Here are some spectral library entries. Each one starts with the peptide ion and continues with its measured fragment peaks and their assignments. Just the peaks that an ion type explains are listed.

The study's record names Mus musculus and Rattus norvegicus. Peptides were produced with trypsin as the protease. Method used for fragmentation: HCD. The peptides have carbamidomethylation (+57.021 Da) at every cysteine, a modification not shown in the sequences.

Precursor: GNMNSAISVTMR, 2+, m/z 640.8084
{104.05, 331} [imm. M]  {155.05, 107} [b2-NH3]  {172.07, 629} [b2]  {175.12, 333} [y1]  {202.08, 59} [internal NS]  {246.09, 160} [internal NM]  {286.08, 86} [b3-NH3]  {303.11, 100} [b3]
{306.16, 56} [y2]  {400.13, 56} [b4-NH3]  {407.21, 219} [y3]  {506.27, 163} [y4]  {593.31, 1000} [y5]  {706.39, 715} [y6]  {777.43, 510} [y7]  {864.46, 654} [y8]
{961.48, 154} [y9-NH3]  {978.50, 624} [y9]  {1109.54, 109} [y10]
Match confidence: 99%

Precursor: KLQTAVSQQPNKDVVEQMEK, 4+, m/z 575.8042
{101.07, 544} [imm. Q]  {102.06, 313} [imm. E]  {104.05, 249} [imm. M]  {129.10, 1000} [y1-H2O]  {130.09, 330} [y1-NH3]  {147.11, 592} [y1]  {212.10, 212} [internal PN]  {216.10, 396} [internal SQ]
{258.15, 165} [y2-H2O]  {276.15, 213} [y2]  {407.20, 301} [y3]  {453.28, 154} [b4-H2O]  {455.22, 211} [internal PNKD]  {471.29, 168} [b4]  {517.24, 160} [y4-H2O]  {518.23, 157} [y4-NH3]
{535.25, 316} [y4]  {542.33, 770} [b5]  {554.29, 260} [internal PNKDV]  {610.30, 149} [y10++]  {641.40, 544} [b6]  {646.29, 196} [y5-H2O]  {658.83, 710} [y11++]  {664.29, 644} [y5]
{713.85, 218} [y12-H2O++]  {714.35, 463} [y12-NH3++]  {719.89, 512} [b13++]  {763.36, 502} [y6]  {769.42, 310} [b14++]  {830.40, 188} [y14++]  {856.48, 155} [b8]  {862.43, 169} [y7]
{977.45, 229} [y8]
Match confidence: 99%

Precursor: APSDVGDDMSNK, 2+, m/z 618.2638
{129.10, 944} [y1-H2O]  {130.09, 249} [y1-NH3]  {141.10, 772} [a2]  {147.11, 733} [y1]  {169.10, 448} [b2]  {261.16, 194} [y2]  {300.12, 590} [internal PSD]  {348.19, 196} [y3]
{371.15, 233} [b4]  {479.23, 276} [y4]  {582.75, 582} [y11++]  {594.25, 211} [y5]  {766.30, 1000} [y7]  {865.37, 509} [y8]  {980.40, 414} [y9]  {1067.43, 843} [y10]
Match confidence: 99%

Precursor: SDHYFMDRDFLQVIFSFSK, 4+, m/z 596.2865
{101.07, 390} [imm. Q]  {110.07, 212} [imm. H]  {120.08, 675} [imm. F]  {129.10, 184} [y1-H2O]  {136.08, 141} [imm. Y]  {147.11, 130} [y1]  {185.16, 116} [internal VI-CO]  {200.14, 74} [internal QV-CO]
{207.11, 82} [internal FS-CO]  {213.16, 56} [internal VI]  {216.13, 76} [y2-H2O]  {228.13, 78} [internal QV]  {233.16, 100} [internal FL-CO]  {234.14, 316} [y2]  {235.11, 94} [internal FS]  {261.16, 75} [internal FL]
{322.11, 91} [b3-H2O]  {340.13, 222} [b3]  {381.21, 224} [y3]  {468.24, 385} [y4]  {469.26, 94} [y8-H2O++]  {503.19, 148} [b4]  {584.23, 356} [b9++]  {615.31, 1000} [y5]
{648.76, 82} [b10-H2O++]  {650.26, 61} [b5]  {657.76, 533} [b10++]  {714.30, 449} [b11++]  {728.39, 414} [y6]  {778.33, 468} [b12++]  {827.46, 208} [y7]  {827.86, 90} [b13++]
{1314.53, 79} [b10]  {1427.60, 108} [b11]
Match confidence: 99%